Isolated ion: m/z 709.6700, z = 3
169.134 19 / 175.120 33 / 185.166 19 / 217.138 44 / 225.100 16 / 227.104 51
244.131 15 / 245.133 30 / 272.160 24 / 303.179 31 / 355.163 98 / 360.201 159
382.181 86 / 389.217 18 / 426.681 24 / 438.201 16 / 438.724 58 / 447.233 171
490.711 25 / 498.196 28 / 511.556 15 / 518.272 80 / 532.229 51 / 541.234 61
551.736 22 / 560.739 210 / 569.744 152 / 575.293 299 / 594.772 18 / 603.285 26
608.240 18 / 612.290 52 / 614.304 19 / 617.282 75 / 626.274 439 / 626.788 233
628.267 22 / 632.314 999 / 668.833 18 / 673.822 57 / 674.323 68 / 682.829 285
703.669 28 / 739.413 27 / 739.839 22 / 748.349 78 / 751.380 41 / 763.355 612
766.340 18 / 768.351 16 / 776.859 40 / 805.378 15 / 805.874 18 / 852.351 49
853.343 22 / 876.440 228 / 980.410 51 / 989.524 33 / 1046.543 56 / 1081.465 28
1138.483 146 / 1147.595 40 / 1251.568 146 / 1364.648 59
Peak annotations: 175.12 y(1) +R | 303.18 y(3) +GA | 360.20 y(4) +G | 447.23 y(5) +S | 518.27 y(6) +A | 575.29 y(7) +G | 632.31 y(8) +G | 763.36 y(9) +M | 382.18 y(9)++ | 876.44 y(10) +L | 438.72 y(10)++ | 989.52 y(11) +L | 1046.54 y(12) +G | 1147.60 y(13) +T | 751.38 y(16)++ +PEQ | 225.10 b(2) +HS | 498.20 b(5) +GSE | 852.35 b(8) +QPE | 426.68 b(8)++ | 980.41 b(9) +Q | 490.71 b(9)++ | 1081.47 b(10) +T | 541.23 b(10)++ | 1138.48 b(11) +G | 569.74 b(11)++ | 1251.57 b(12) +L | 1364.65 b(13) +L | 682.83 b(13)++ | 748.35 b(14)++ +M | 776.86 b(15)++ +G | 805.38 b(16)++ +G | 614.30 y(8)-H2O | 608.24 b(6)-H2O | 532.23 b(10)-H2O++ | 560.74 b(11)-H2O++ | 617.28 b(12)-H2O++ | 673.82 b(13)-H2O++ | 739.84 b(14)-NH3++ | 768.35 b(15)-NH3++ | 703.67 prec-H2O+++ | 217.14 internal LM-CO | 227.10 internal PE | 245.13 internal LM | 272.16 internal TGL | 355.16 internal EQP | 674.32 b(13)-H2O++ isotope | 805.87 b(16)++ isotope
Top hit: HSGSEQPEQTGLLMGGASGGAR - 0.99
Monoisotopic mass: 2125.9811 Da | Intensity explained: 83% | Bond coverage: 16 of 21 | Protein match: Basal cell adhesion molecule (BCAM, P50895) | Residues: 597-618 | Precursor neutral mass: 2125.988 Da | Residues whose order the peaks leave open: H1-S2, G3-E5, P7-E8, G20-A21

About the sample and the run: The analysed material came from Homo sapiens. Frag. method: HCD.